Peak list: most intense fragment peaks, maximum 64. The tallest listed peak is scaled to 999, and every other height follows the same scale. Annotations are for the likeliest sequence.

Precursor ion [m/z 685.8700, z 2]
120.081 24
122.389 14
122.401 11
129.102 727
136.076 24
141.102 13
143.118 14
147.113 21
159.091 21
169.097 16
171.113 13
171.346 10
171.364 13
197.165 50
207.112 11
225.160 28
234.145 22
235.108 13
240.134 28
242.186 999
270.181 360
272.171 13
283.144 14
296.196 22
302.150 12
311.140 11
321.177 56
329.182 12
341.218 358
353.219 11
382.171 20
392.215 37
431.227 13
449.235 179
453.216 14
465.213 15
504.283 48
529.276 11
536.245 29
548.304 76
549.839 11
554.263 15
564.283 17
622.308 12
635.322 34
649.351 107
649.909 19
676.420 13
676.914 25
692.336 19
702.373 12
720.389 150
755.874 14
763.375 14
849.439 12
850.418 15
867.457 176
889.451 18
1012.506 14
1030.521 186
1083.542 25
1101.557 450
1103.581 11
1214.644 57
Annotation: 147.113 (y(1)), 234.145 (y(2)), 321.177 (y(3)), 392.215 (y(4)), 449.235 (y(5)), 548.304 (y(6)), 649.351 (y(7)), 720.389 (y(8)), 867.457 (y(9)), 1030.521 (y(10)), 1101.557 (y(11)), 1214.644 (y(12)), 270.181 (b(2)), 341.218 (b(3)), 504.283 (b(4)), 431.227 (y(5)-H2O), 702.373 (y(8)-H2O), 849.439 (y(9)-H2O), 1012.506 (y(10)-H2O), 1083.542 (y(11)-H2O), 129.102 (a(1)), 242.186 (a(2)), 207.112 (AY-CO internal), 235.108 (AY internal), 283.144 (YF-CO internal), 311.140 (YF internal), 329.182 (ATVG internal), 453.216 (AYFA internal), 120.081 (imm F), 136.076 (imm Y)
First choice: (+57.02)-VIAYFATVGASSK 85% or something unlisted 15%
PTMs: carbamidomethylation on the N-terminus; Elemental formula: C63H99N15O19; Theoretical neutral mass: 1369.7242 Da; Matched intensity: 88%; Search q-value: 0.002; Source protein: Myosin heavy chain, muscle (PSYICH_LOCUS1747, A0A9P0CBR1); Position in protein: 193-205; Organism: Psylliodes chrysocephalus; Neutral mass: 1369.725 Da

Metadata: Species sampled: Psylliodes chrysocephalus. Enzyme used for proteolysis: trypsin. Mass spectrometer: Q Exactive. Fragmentation method: HCD.